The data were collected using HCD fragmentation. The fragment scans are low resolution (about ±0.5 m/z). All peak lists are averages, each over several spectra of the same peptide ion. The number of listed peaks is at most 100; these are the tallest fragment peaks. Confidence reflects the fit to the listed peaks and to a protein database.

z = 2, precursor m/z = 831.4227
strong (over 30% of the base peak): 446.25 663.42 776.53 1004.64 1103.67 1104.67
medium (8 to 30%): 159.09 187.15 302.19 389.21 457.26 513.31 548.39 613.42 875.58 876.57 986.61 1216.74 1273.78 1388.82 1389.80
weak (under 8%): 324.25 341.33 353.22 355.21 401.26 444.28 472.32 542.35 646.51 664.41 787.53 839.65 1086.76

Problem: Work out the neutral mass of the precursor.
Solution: 1660.831 Da; that is (m/z − 1.00728) times 2.

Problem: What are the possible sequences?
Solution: {"SWDGIVEVIDLSSNK": 0.99}

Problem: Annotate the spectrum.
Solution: 159.09 imm. W, 389.21 b3, 446.25 b4, 542.35 b5-NH3, 548.39 y5, 646.51 y6-NH3, 663.42 y6, 664.41 y6 13C, 776.53 y7, 787.53 b7, 875.58 y8, 876.57 y8 13C, 986.61 y9-H2O, 1004.64 y9, 1103.67 y10, 1104.67 y10 13C, 1216.74 y11, 1273.78 y12, 1388.82 y13, 1389.80 y13 13C

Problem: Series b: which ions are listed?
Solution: b3, b4 and b7.